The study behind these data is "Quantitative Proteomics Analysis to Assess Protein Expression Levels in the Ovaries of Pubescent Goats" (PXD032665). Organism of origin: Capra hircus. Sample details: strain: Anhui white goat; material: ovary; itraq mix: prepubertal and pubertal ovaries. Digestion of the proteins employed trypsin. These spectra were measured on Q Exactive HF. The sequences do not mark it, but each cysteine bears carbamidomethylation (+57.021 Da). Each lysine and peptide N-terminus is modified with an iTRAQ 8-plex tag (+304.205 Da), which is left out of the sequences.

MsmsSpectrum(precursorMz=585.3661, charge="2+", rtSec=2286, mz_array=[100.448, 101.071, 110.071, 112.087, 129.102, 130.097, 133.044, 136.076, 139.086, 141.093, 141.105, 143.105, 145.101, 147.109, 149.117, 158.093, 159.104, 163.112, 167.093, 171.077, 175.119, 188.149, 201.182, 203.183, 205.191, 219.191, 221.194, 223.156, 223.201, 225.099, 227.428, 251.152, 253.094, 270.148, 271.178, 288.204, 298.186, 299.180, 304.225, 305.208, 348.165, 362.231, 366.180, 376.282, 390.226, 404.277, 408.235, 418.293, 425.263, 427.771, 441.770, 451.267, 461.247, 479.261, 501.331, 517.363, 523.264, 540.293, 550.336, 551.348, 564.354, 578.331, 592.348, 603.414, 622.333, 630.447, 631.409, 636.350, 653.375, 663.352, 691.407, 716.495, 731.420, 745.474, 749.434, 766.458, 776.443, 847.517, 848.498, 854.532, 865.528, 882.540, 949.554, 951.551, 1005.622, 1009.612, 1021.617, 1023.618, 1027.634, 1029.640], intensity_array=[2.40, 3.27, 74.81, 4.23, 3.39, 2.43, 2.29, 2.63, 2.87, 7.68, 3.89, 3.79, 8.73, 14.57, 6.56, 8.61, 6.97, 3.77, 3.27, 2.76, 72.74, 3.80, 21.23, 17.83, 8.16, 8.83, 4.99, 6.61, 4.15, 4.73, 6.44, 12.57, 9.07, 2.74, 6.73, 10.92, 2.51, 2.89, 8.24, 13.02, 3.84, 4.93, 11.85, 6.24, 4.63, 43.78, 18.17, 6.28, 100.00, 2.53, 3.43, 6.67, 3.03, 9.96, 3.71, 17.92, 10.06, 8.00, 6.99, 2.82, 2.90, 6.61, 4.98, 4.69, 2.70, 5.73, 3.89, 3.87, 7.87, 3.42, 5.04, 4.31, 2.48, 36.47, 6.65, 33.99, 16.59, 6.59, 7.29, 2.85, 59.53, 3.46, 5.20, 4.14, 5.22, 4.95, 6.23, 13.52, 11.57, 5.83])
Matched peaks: y1 +R = 175.119; y2 +L = 288.204; y3 +H = 425.263; y4 +D = 540.293; y5 +L = 653.375; y6 +L = 766.458; b1 +V = 404.277; b2 +L = 517.363; b3 +L = 630.447; b4 +D = 745.474; b5 +H = 882.540; b5 2+ = 441.770; y1-NH3 = 158.093; y2-NH3 = 271.178; y3-NH3 = 408.235; y4-NH3 = 523.264; y5-NH3 = 636.350; y6-NH3 = 749.434; a1 = 376.282; internal-HL-CO = 223.156; internal-DH-CO = 225.099; internal-HL = 251.152; internal-DH = 253.094; internal-LDH = 366.180; internal-LLDH = 479.261; imm. H = 110.071; imm. R-NH3 = 112.087
Candidates, best first:
#1 VLLDHLR, 99%
Mods: only the fixed ones | Chemical formula: C46[13C]7H92N15[15N]O13 | Calculated mass: 1168.7235 Da